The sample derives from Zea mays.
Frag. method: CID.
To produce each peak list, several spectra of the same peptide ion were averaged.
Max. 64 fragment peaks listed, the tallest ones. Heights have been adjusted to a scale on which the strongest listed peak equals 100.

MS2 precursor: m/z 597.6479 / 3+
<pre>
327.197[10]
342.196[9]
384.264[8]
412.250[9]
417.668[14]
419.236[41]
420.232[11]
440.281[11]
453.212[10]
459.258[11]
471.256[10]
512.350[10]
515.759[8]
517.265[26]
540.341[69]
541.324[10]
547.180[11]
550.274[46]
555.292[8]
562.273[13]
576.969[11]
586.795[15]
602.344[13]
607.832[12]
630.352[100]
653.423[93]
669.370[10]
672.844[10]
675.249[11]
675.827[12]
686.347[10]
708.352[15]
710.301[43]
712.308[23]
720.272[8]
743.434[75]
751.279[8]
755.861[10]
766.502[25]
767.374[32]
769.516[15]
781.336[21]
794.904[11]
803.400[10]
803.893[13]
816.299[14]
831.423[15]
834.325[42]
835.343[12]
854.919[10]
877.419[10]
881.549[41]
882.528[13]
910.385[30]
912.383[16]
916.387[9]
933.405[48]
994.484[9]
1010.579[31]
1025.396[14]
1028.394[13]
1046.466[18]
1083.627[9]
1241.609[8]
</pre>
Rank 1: KGGLIALLDEAC(+57.02)MFPR [confident]
PTMs: carbamidomethylation on C12
Explained intensity: 40%
Stretches of unproven order: K1-G2, G3-A6, F14-R16
Assigned peaks: 342.196 internal LLD | 419.236 y3 | 420.232 y3 13C | 512.350 a6 | 540.341 b6 | 550.274 y4 | 653.423 b7 | 710.301 y5 | 766.502 b8 | 781.336 y6 | 794.904 y14-NH3(2+) | 803.400 y14(2+) | 803.893 y14(2+) 13C | 881.549 b9 | 910.385 y7 | 1010.579 b10 | 1025.396 y8 | 1241.609 b12